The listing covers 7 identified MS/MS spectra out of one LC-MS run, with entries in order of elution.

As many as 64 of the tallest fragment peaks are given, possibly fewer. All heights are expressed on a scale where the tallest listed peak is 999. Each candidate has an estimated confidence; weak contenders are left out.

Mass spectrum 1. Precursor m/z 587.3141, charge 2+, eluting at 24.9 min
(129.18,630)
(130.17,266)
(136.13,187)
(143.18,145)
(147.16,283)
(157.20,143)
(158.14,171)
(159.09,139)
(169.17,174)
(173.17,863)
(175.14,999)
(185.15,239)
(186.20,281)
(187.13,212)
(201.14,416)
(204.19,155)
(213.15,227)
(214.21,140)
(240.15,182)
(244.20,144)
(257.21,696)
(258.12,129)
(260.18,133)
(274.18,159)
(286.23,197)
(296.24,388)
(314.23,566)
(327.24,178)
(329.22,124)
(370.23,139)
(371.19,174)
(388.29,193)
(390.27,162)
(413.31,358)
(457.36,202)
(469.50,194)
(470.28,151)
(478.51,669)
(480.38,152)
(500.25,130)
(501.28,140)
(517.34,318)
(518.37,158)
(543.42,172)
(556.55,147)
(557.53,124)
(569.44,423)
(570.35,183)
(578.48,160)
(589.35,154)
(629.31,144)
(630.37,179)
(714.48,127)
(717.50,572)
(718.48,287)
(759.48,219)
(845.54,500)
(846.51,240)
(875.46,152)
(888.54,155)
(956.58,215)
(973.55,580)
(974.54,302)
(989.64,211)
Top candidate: TVQQSLENVR
Confidence: secure
Mods: none
Monoisotopic mass: 1172.6149 Da
Mass error: -1.1 ppm
Species: Exaiptasia diaphana
Measured neutral mass: 1172.614 Da
Order taken from the database: T1-V2
Labelled peaks: 157.20 (y1-H2O), 158.14 (y1-NH3), 173.17 (a2), 175.14 (y1), 201.14 (b2), 257.21 (y2-NH3), 274.18 (y2), 329.22 (b3), 370.23 (y3-H2O), 388.29 (y3), 457.36 (b4), 500.25 (y4-NH3), 517.34 (y4), 578.48 (prec-H2O^2+), 630.37 (y5), 717.50 (y6), 718.48 (y6 isotope), 845.54 (y7), 846.51 (y7 isotope), 973.55 (y8), 974.54 (y8 isotope)

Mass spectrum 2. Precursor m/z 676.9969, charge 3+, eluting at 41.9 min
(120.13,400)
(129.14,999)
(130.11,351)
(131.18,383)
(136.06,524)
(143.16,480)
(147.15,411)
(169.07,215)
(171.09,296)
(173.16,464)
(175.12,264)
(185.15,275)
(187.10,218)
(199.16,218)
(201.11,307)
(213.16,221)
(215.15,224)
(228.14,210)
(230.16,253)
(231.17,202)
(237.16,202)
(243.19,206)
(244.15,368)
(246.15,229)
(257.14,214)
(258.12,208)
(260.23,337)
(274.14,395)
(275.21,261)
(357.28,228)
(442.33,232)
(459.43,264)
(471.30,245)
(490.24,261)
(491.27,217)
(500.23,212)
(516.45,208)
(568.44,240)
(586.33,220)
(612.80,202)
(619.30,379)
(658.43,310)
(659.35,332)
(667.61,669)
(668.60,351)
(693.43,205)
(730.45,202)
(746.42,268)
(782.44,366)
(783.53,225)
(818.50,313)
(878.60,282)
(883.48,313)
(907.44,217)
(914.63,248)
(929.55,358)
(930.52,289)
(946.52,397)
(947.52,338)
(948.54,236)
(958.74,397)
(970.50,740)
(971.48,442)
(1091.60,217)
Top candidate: LC[+57.0215]GGEKVDSISTYETELK
Confidence: secure
Mods: carbamidomethylation on C2
Monoisotopic mass: 2027.9721 Da
Mass error: -1.6 ppm
Species: Exaiptasia diaphana
Measured neutral mass: 2027.969 Da
Order taken from the database: G3-S9, T15-E16
Labelled peaks: 129.14 (y1-H2O), 136.06 (Y immonium), 147.15 (y1), 243.19 (y2-NH3), 246.15 (a2), 260.23 (y2), 274.14 (b2), 442.33 (y7^2+), 490.24 (y4), 619.30 (y5), 782.44 (y6), 783.53 (y6 isotope), 878.60 (y16^2+), 883.48 (y7), 946.52 (b9), 958.74 (y17^2+), 970.50 (y8), 971.48 (y8 isotope)

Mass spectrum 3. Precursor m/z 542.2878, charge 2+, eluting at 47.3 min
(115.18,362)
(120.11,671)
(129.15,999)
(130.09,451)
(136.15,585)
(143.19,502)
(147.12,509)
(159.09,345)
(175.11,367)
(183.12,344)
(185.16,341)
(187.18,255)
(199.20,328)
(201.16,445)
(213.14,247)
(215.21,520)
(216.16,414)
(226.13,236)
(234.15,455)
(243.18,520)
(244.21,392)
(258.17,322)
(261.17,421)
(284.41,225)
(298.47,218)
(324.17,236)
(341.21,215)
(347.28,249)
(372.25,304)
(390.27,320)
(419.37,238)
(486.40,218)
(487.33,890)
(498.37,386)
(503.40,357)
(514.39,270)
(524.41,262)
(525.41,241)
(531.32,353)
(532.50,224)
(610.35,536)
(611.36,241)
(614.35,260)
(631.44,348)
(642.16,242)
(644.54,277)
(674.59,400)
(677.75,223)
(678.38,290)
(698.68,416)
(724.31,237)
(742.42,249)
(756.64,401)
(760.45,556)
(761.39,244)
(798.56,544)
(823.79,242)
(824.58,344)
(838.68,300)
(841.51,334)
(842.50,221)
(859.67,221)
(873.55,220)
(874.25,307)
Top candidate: [-17.0265]-QVIEQLENK
Confidence: secure
Mods: cyclisation to pyroglutamate on the N-terminus
Monoisotopic mass: 1082.5608 Da
Mass error: +0.2 ppm
Species: Exaiptasia diaphana
Measured neutral mass: 1082.561 Da
Order taken from the database: Q1-V2
Labelled peaks: 129.15 (y1-H2O), 147.12 (y1), 183.12 (a2), 261.17 (y2), 324.17 (b3), 390.27 (y3), 503.40 (y4), 614.35 (y5-NH3), 631.44 (y5), 742.42 (y6-H2O), 760.45 (y6), 761.39 (y6 isotope), 873.55 (y7)

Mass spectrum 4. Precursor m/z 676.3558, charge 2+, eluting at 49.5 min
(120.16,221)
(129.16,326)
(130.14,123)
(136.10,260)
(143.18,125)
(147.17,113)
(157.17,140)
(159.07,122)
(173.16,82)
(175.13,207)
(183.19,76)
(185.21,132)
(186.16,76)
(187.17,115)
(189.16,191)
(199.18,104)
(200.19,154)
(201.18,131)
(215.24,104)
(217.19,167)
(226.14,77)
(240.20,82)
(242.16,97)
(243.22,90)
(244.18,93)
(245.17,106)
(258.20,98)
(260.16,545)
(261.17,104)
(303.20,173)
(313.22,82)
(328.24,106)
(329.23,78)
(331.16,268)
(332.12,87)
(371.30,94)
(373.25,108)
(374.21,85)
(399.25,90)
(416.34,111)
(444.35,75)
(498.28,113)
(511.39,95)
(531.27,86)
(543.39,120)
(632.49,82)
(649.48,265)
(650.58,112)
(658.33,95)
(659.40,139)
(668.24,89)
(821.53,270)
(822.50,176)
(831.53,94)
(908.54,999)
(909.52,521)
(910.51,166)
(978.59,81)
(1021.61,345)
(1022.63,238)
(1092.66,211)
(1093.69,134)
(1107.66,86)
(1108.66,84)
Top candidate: MGAAISGDYLVVR
Confidence: secure
Mods: none
Monoisotopic mass: 1350.6966 Da
Mass error: +0.4 ppm
Species: Exaiptasia diaphana
Measured neutral mass: 1350.697 Da
Order taken from the database: M1-G2, G7-D8, Y9-L10
Labelled peaks: 136.10 (Y immonium), 157.17 (y1-H2O), 175.13 (y1), 189.16 (b2), 242.16 (b3-H2O), 260.16 (b3), 303.20 (a4), 313.22 (b4-H2O), 331.16 (b4), 373.25 (y3), 416.34 (a5), 444.35 (b5), 511.39 (y9^2+), 531.27 (b6), 649.48 (y5), 650.58 (y5 isotope), 821.53 (y7), 822.50 (y7 isotope), 908.54 (y8), 909.52 (y8 isotope), 1021.61 (y9), 1022.63 (y9 isotope), 1092.66 (y10), 1093.69 (y10 isotope)

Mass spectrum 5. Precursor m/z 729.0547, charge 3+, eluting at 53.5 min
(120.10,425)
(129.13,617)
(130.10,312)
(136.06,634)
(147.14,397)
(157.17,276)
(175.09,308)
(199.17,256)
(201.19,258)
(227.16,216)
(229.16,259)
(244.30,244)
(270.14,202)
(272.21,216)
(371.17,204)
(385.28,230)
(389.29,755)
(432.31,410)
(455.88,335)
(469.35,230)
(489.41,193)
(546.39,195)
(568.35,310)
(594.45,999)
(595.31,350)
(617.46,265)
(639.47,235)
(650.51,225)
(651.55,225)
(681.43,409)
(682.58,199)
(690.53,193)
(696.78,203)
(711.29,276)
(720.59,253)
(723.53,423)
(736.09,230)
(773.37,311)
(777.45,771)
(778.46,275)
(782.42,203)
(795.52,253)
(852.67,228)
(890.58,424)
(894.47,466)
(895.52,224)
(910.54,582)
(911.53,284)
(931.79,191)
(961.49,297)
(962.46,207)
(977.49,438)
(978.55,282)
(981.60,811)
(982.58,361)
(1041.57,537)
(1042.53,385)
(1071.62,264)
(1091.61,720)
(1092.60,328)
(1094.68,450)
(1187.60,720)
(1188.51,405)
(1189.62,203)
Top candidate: VRVNVLNDALNSIC[+57.0215]NAEKR
Confidence: secure
Mods: carbamidomethylation on C14
Monoisotopic mass: 2184.1433 Da
Mass error: -0.5 ppm
Species: Exaiptasia diaphana
Measured neutral mass: 2184.142 Da
Order taken from the database: V1-N4, N15-A16, E17-K18
Labelled peaks: 157.17 (y1-H2O), 175.09 (y1), 432.31 (y3), 455.88 (b8^2+), 469.35 (b4), 489.41 (y8^2+), 546.39 (y9^2+), 568.35 (b5), 617.46 (y5), 639.47 (b12-H2O^2+), 681.43 (b6), 682.58 (b6 isotope), 777.45 (y6), 795.52 (b7), 890.58 (y7), 910.54 (b8), 911.53 (b8 isotope), 977.49 (y8), 978.55 (y8 isotope), 981.60 (b9), 982.58 (b9 isotope), 1091.61 (y9), 1092.60 (y9 isotope), 1094.68 (b10)

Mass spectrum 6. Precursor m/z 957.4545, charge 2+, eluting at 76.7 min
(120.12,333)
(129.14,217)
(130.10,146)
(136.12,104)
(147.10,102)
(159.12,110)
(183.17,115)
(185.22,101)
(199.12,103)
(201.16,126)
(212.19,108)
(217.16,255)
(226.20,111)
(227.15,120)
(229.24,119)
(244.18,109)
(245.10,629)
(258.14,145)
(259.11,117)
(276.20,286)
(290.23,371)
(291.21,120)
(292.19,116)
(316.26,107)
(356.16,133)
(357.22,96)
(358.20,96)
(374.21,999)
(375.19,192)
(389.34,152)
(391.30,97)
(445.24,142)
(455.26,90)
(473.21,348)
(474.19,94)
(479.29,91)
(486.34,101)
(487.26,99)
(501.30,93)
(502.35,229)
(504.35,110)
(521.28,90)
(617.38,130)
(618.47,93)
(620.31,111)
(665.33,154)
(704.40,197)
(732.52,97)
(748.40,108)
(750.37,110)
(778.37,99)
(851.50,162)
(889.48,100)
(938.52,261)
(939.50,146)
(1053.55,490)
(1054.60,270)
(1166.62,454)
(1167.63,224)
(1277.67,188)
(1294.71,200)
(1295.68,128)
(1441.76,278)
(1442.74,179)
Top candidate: DEEVFQLDSFSDLIEK
Confidence: secure
Mods: none
Monoisotopic mass: 1912.8942 Da
Mass error: +0.1 ppm
Species: Exaiptasia diaphana
Measured neutral mass: 1912.894 Da
Order taken from the database: D1-E2
Labelled peaks: 120.12 (F immonium), 129.14 (y1-H2O), 147.10 (y1), 217.16 (a2), 227.15 (b2-H2O), 245.10 (b2), 258.14 (y2-H2O), 276.20 (y2), 356.16 (b3-H2O), 374.21 (b3), 375.19 (b3 isotope), 389.34 (y3), 445.24 (a4), 455.26 (b4-H2O), 473.21 (b4), 474.19 (b4 isotope), 502.35 (y4), 617.38 (y5), 620.31 (b5), 704.40 (y6), 748.40 (b6), 851.50 (y7), 938.52 (y8), 939.50 (y8 isotope), 1053.55 (y9), 1054.60 (y9 isotope), 1166.62 (y10), 1167.63 (y10 isotope), 1277.67 (y11-NH3), 1294.71 (y11), 1295.68 (y11 isotope), 1441.76 (y12), 1442.74 (y12 isotope)

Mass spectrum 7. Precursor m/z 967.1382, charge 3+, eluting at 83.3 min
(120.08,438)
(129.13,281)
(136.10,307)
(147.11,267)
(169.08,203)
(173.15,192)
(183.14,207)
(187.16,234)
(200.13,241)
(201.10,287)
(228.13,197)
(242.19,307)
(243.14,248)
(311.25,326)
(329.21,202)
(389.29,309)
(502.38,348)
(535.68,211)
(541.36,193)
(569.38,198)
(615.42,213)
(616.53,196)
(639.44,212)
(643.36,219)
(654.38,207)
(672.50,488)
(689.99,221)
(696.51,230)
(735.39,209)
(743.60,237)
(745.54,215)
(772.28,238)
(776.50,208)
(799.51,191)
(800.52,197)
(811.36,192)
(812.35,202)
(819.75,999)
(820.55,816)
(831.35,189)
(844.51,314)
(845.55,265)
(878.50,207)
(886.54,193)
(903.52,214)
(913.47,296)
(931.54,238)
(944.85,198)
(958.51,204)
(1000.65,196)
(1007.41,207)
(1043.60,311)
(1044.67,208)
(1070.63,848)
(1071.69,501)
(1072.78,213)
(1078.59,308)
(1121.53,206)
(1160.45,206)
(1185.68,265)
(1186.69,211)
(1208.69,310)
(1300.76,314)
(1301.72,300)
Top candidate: GEDNDEAVQTVLQSLDDPETAGLILEK
Confidence: probable
Mods: none
Monoisotopic mass: 2898.3982 Da
Mass error: -1.9 ppm
Species: Exaiptasia diaphana
Measured neutral mass: 2898.393 Da
Order taken from the database: G1-E2, D3-Q9, T10-L15, P18-E19, L25-E26
Labelled peaks: 129.13 (y1-H2O), 147.11 (y1), 169.08 (b2-H2O), 187.16 (b2), 389.29 (y3), 502.38 (y4), 615.42 (y5), 654.38 (y6-H2O), 672.50 (y6), 743.60 (y7), 800.52 (b15^2+), 812.35 (b8-H2O), 844.51 (y8), 958.51 (b9), 1070.63 (y10), 1071.69 (y10 isotope), 1185.68 (y11), 1186.69 (y11 isotope), 1300.76 (y12), 1301.72 (y12 isotope)

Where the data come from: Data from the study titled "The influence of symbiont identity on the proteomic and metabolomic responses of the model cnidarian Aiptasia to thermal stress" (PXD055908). Taxon: Exaiptasia diaphana. The study asks how the identity of the dinoflagellate symbiont (native Breviolum minutum versus non-native Symbiodinium microadriaticum or Durusdinium trenchii) shapes the host proteome and metabolome response of the anemone Aiptasia to heat stress. Inoculated anemones were kept at control temperature or ramped to 32 °C, with 5 replicate jars per symbiont and temperature, and the host fraction was analysed. Host fraction separated from symbionts by centrifugation, freeze-dried; proteins from metabolite-extraction pellet by filter-aided prep (SDC, reduction, alkylation, trypsin), C18 desalting; nanoLC C18 gradient, Orbitrap Fusion Lumos DDA top-20 HCD, ion-trap MS2. Conditions of this sample: material: host tissue fraction (symbionts removed). Cleaved with trypsin. The instrument was Orbitrap Fusion Lumos, and the fragmentation method was HCD. Fragment m/z values are accurate only to about 0.5.